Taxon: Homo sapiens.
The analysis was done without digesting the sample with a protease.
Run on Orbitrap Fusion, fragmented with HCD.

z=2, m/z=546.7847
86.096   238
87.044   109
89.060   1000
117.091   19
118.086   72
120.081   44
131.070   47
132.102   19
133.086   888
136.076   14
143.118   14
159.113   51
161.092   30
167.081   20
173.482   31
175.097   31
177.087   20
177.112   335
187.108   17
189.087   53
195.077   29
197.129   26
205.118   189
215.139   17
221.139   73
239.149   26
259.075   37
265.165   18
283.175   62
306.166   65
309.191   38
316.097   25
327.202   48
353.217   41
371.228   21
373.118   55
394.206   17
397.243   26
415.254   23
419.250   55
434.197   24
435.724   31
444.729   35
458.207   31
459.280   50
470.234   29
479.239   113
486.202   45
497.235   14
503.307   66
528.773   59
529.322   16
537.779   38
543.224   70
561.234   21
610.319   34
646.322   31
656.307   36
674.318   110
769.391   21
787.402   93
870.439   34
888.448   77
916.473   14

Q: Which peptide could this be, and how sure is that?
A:
1. EM[+15.9949]GGLGILTSV (firm)

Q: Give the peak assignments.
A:
118.09  y1+
205.12  y2+
306.17  y3+
419.25  y4+
561.23  b6+
674.32  b7+
787.40  b8+
888.45  b9+
187.11  y2-H2O+
259.08  b2-H2O+
316.10  b3-H2O+
373.12  b4-H2O+
486.20  b5-H2O+
497.24  b6-CH4SO+
543.22  b6-H2O+
610.32  b7-CH4SO+
656.31  b7-H2O+
769.39  b8-H2O+
870.44  b9-H2O+
646.32  a7+
537.78  precursor-H2O++
415.25  internal-ILTS
86.10  L/I immonium

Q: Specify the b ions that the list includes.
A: b6, b7, b8 and b9.

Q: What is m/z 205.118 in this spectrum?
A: Peak at m/z 205.118, assigned y2+: the last 2 residues (SV), charge 1+.